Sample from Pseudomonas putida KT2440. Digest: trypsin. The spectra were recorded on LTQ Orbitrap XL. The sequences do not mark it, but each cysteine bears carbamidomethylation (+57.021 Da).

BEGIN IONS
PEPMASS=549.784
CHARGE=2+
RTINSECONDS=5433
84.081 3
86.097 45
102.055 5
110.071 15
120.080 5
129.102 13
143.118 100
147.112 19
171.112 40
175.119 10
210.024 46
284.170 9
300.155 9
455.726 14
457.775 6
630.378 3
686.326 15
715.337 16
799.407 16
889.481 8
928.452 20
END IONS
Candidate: GIELCELHK
Reliability: very strong, 99%
Chemical formula: C47H79N13O15S | Calculated monoisotopic mass: 1097.5539 Da | Bonds covered: 5 of 8 | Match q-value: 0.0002 | Precursor neutral mass: 1097.553 Da | Stretches of unproven order: G1-I2, C5-L7
Peak labels:
mz,ion
143.12,a2
86.10,immonium L/I
171.11,b2
928.45,y7
147.11,y1
799.41,y6
686.33,y5
110.07,immonium H
455.73,y7-H2O 2+
129.10,y1-H2O
300.16,b3
284.17,y2
102.06,immonium E
84.08,immonium K-NH3